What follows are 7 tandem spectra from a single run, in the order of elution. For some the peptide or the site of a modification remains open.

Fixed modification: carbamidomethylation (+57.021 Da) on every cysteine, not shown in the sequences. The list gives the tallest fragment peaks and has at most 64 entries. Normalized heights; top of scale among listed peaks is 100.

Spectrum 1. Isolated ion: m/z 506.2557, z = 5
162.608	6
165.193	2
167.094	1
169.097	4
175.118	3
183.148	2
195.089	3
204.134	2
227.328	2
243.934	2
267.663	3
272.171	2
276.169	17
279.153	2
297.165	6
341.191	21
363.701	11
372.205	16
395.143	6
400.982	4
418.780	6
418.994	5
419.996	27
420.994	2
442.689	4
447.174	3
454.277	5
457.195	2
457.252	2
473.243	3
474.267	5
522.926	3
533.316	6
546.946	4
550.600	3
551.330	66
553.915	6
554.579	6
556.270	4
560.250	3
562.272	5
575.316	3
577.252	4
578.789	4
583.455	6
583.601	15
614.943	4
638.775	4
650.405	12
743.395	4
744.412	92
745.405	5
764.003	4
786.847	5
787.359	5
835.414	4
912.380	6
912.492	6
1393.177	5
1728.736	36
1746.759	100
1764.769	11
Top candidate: ARS[+79.9663]PPEGHPKPGPDSSSLVPIHGK (0.90)
Error: +1.6 ppm
Annotation: 204.134 y2, 341.191 y3, 454.277 y4, 551.330 y5, 276.169 y5++, 395.143 b3, 912.380 b8, 1764.769 b17, 297.165 b3-H3PO4, 786.847 b15-H2O++, 1746.759 b17-H2O, 167.094 int GH-CO, 195.089 int GH

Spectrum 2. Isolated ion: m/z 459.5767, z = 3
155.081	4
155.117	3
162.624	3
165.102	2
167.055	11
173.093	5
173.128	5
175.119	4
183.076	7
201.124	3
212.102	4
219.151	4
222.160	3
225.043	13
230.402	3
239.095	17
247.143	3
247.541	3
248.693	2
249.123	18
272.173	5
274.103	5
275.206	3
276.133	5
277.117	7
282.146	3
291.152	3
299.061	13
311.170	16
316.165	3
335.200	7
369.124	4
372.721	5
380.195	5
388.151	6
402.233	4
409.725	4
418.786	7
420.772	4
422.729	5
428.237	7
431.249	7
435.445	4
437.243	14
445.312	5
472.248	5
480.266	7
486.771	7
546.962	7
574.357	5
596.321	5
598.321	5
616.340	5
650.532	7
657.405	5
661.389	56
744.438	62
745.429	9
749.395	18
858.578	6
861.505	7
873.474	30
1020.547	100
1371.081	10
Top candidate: EAGVFESVRPTGK (0.90)
Error: -0.9 ppm
Annotation: 402.233 y4, 657.405 y6, 744.438 y7, 372.721 y7++, 873.474 y8, 437.243 y8++, 1020.547 y9, 428.237 y8-H2O++, 183.076 b2-H2O, 173.093 a2, 472.248 int ESVR

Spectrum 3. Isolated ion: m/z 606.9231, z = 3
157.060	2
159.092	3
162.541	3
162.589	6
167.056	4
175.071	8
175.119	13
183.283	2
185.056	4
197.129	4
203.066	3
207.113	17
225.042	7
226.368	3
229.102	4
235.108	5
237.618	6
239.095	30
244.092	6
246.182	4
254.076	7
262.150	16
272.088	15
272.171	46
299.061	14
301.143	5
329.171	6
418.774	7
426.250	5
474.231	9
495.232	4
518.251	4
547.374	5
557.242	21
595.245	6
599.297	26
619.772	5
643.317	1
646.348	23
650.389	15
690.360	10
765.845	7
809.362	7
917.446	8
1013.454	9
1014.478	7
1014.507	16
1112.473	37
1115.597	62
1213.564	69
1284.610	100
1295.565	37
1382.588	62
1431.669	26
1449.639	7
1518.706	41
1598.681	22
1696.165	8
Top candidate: DSSFSGSGWGAGQRS[+79.9663]PR (0.80); or DSSFSGS[+79.9663]GWGAGQRSPR (0.10)
Too few site-determining ions to place the modification firmly.
Annotation for the leading candidate: 175.119 y1, 272.171 y2, 619.772 y11++, 1295.565 y12, 1382.588 y13, 203.066 b2, 599.297 y12-H3PO4++, 1284.610 y13-H3PO4, 1431.669 y14-H3PO4, 1518.706 y15-H3PO4, 1598.681 y15-H2O, 185.056 b2-H2O, 272.088 b3-H2O, 175.071 a2, 207.113 int SF-CO, 235.108 int SF, 159.092 imm. W

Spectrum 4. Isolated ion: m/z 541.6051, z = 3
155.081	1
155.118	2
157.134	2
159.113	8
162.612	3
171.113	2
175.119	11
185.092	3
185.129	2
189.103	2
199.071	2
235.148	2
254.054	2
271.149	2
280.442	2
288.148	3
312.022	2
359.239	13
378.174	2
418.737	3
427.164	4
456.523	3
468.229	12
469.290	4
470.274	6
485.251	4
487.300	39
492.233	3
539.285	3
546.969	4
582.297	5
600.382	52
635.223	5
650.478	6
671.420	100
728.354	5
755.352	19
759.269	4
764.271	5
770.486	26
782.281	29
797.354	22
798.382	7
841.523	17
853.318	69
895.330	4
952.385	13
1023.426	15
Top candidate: RNS[+79.9663]QSEAVALQAIR (0.98)
Error: -0.2 ppm
Annotation: 175.119 y1, 359.239 y3, 487.300 y4, 600.382 y5, 671.420 y6, 770.486 y7, 841.523 y8, 271.149 b2, 782.281 b6, 853.318 b7, 427.164 b7++, 952.385 b8, 1023.426 b9, 469.290 y4-H2O, 470.274 y4-NH3, 468.229 b4-H3PO4, 635.223 b5-H2O, 764.271 b6-H2O, 378.174 b7-H3PO4++, 157.134 int AL-CO, 171.113 int AV, 185.129 int AL

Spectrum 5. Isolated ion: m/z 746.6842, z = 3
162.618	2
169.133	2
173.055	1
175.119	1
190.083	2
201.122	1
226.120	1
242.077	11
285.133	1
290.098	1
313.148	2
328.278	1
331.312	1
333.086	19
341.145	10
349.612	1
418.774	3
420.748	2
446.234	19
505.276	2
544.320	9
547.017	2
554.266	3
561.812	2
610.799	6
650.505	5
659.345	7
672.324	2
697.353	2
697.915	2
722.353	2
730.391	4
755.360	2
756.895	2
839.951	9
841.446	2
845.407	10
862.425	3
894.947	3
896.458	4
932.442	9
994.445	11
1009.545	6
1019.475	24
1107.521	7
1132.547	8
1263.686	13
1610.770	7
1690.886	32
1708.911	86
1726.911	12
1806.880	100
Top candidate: DGCVPVFQVRPTAPST[+79.9663]PSSR (0.45); or DGCVPVFQVRPTAPS[+79.9663]TPSSR (0.25); or DGCVPVFQVRPT[+79.9663]APSTPSSR (0.15)
Too few site-determining ions to place the modification firmly.
Annotation for the leading candidate: 175.119 y1, 446.234 y4, 1610.770 y14, 1806.880 y16, 173.055 b2, 333.086 b3, 756.895 y14-H3PO4++, 1708.911 y16-H3PO4, 894.947 y16-H2O++

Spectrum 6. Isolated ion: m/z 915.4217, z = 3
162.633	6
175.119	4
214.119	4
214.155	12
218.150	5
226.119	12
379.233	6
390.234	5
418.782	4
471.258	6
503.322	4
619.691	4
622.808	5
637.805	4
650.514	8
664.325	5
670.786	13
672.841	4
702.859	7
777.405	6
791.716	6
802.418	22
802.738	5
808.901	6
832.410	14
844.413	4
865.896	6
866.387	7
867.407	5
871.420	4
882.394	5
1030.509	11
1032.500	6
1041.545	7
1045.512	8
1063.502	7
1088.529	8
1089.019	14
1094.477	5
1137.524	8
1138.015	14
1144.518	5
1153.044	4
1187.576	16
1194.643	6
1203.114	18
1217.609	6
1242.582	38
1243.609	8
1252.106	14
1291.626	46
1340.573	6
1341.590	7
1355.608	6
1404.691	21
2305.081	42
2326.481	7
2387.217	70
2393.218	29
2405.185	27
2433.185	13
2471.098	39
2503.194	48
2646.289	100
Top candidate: VNKESFTVRDDIPDLS[+79.9663]DDDITAAK (0.90)
Error: -5.7 ppm
Annotation: 218.150 y2, 390.234 y4, 503.322 y5, 1340.573 y12, 670.786 y12++, 1137.524 y20++, 214.119 b2, 471.258 b4, 1291.626 b11, 1404.691 b12, 702.859 b12++, 808.901 b14++, 1030.509 y10-H3PO4, 1242.582 y12-H3PO4, 871.420 y16-H3PO4++, 1088.529 y20-H3PO4++, 2305.081 y21-H3PO4, 1153.044 y21-H3PO4++, 2433.185 y22-H3PO4, 637.805 b11-NH3++

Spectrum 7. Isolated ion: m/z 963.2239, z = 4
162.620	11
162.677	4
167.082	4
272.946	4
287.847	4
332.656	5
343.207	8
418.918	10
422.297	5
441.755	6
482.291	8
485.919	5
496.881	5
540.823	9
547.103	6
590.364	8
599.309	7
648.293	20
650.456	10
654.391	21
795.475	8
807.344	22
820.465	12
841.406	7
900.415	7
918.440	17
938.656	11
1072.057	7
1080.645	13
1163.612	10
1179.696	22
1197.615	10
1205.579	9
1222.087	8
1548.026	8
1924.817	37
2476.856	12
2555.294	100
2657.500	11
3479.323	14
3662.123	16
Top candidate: TRPVLVESVVVLEEEDETTKATEPS[+79.9663]LPS[+79.9663]PLTPAR (0.60); or another sequence or form (0.40)
Annotation: 343.207 y3, 654.391 y6, 918.440 y8, 648.293 y11++, 795.475 b7, 441.755 b8++, 1080.645 b10, 540.823 b10++, 1179.696 b11, 590.364 b11++, 2555.294 b23, 820.465 y8-H3PO4, 1197.615 y11-H3PO4, 599.309 y11-H3PO4++, 482.291 b9-H2O++

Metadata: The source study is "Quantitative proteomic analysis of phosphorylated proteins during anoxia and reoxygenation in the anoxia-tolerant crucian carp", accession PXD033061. The sample material stems from Carassius carassius. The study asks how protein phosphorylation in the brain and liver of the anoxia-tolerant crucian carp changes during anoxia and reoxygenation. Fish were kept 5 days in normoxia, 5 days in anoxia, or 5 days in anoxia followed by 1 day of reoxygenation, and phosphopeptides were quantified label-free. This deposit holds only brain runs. Brain tissue lysed, acetone-precipitated, reduced, alkylated and trypsin-digested; phosphopeptides enriched on TiO2; nano-LC C18 50 cm, 180 min gradient; Q Exactive data-dependent top-10 HCD, label-free quantitation. Conditions of this sample: material: brain; extract: phosphopeptides (TiO2 enrichment). The proteins underwent trypsin digestion. The experiment used Q Exactive as its mass spectrometer.